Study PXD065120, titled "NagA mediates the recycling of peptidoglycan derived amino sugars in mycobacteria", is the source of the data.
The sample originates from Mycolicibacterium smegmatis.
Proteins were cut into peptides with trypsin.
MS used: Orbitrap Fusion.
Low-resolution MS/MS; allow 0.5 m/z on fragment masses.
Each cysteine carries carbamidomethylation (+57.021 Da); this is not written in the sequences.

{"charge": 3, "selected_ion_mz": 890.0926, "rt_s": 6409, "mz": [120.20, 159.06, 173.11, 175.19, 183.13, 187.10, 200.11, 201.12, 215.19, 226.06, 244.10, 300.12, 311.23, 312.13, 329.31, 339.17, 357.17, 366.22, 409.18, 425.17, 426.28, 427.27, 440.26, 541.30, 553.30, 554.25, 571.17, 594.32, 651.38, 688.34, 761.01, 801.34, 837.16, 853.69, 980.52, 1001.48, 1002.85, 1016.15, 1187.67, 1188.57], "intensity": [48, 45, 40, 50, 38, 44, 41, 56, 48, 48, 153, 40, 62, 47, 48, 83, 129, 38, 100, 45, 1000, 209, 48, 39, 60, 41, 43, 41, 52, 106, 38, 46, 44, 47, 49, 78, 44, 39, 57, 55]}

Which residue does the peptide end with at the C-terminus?
The residue is arginine (R).

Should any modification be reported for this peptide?
Yes, namely oxidation on M7 and oxidation on M12.

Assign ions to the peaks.
- y(1), 175.19
- y(3), 329.31
- y(4), 426.28
- y(5), 541.30
- y(6), 688.34
- y(7), 801.34
- y(9), 1001.48
- b(2), 244.10
- b(3), 357.17
- y(3)-18, 311.23
- y(4)-17, 409.18
- b(2)-18, 226.06
- b(3)-18, 339.17
- b(5)-18, 553.30
- b(14)-18(2+), 761.01
- imm(F), 120.20
- y(4) 13C, 427.27

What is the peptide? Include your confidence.
ENLLTIM(ox)GPSDM(ox)FGELSIFDPGPR
Chance of being right: 99%

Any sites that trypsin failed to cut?
No.

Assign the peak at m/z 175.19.
m/z 175.19: y(1), the last residue (R), charge 1+.

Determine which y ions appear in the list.
y1, y3, y4, y5, y6, y7 and y9.

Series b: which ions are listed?
b2 and b3.